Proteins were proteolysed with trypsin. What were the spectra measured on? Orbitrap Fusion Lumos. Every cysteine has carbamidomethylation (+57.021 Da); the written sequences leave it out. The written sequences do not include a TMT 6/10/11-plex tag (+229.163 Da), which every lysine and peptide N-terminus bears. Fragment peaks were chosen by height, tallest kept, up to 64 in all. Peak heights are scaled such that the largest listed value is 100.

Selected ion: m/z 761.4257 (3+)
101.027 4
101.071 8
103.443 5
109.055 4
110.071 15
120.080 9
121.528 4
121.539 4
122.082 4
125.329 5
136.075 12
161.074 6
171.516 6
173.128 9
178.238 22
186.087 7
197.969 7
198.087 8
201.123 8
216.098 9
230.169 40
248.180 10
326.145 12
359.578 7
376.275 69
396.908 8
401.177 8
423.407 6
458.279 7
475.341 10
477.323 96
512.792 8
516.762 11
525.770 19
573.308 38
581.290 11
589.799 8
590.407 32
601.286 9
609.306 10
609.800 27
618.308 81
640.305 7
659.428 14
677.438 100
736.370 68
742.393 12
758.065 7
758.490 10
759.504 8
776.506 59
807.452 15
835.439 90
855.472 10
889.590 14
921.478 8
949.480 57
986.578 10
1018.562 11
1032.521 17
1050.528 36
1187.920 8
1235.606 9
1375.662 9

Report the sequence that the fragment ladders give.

The uncharged mass of the precursor at m/z 761.4257 (3+) is 2281.255 Da.

y ions: C-terminus first, starting mass water plus a proton (19.018):
y1 376.275: +357.257 = K(+229.16)
y2 477.323: +101.048 = T
y3 590.407: +113.084 = L/I
y4 677.438: +87.031 = S
y5 776.506: +99.068 = V
y6 889.590: +113.084 = L/I
Gap from the last y ion to MH+: 1392.67 = unidentified residues

b ladder as read from the N-terminus, with a proton (1.007) as the base:
b2 458.279: +457.272 = a gap, perhaps D + L/I, or E + V, or M + P, after taking off the terminal +229.16
b3 573.308: +115.029 = D
b4 736.370: +163.062 = Y
b5 835.439: +99.069 = V
b6 949.480: +114.041 = N
b7 1050.528: +101.048 = T
b9 1235.606: +185.078 = a gap, perhaps A + N, or G + Q

Given the precursor mass, the b ion at 1235.606 and the y ion at 889.590 break bonds that are 158.07 apart: a gap, perhaps A + S, or G + T

So far the sequence reads [457.272]DYVNT[185.078][158.07]LVSLTK, with masses in place of the unread parts. L stands for leucine or isoleucine, which have the same mass.

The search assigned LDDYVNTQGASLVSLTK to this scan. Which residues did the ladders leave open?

Gap 457.272 -> [TMT6plex]-LD (457.274)
Gap 185.078 -> QG (185.080)
Gap 158.07 -> AS (158.069)
Whole peptide: calculated 2281.257 Da, measured 2281.255.

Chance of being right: 0.99
Peak assignments:
m/z 101.071: Imm-Q
m/z 136.075: Imm-Y
m/z 173.128: int SL-CO
m/z 186.087: int QG
m/z 198.087: int NT-H2O
m/z 201.123: int SL
m/z 216.098: int NT
m/z 230.169: whole tag
m/z 376.275: y1
m/z 401.177: int NTQG
m/z 458.279: b2
m/z 477.323: y2
m/z 573.308: b3
m/z 590.407: y3
m/z 659.428: y4-H2O
m/z 677.438: y4
m/z 736.370: b4
m/z 758.490: y5-H2O
m/z 776.506: y5
m/z 835.439: b5
m/z 889.590: y6
m/z 949.480: b6
m/z 1032.521: b7-H2O
m/z 1050.528: b7
m/z 1235.606: b9
m/z 1375.662: b11-H2O